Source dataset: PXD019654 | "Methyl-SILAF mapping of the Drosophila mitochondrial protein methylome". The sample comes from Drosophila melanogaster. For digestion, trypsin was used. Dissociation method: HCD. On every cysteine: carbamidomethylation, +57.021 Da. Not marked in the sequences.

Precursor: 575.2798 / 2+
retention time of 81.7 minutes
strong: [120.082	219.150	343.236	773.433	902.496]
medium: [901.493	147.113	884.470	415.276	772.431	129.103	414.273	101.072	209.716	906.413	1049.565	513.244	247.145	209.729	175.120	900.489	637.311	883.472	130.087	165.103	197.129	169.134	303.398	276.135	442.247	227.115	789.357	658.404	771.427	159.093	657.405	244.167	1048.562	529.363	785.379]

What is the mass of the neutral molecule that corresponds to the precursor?
Taking the proton mass 1.00728 off the m/z and then multiplying by 2 gives 1148.545 Da.

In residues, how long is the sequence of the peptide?
It has 9 residues.

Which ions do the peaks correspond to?
175.120 [y1 +R], 637.311 [y4 +EFW], 906.413 [y7 +GPD], 513.244 [b5], 789.357 [b7 +EF], 227.115 [b2-NH3], 120.082 [imm. F], 159.093 [imm. W]

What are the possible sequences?
SRGPDEFWR (very high, 99%)

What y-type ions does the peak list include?
y1, y4 and y7.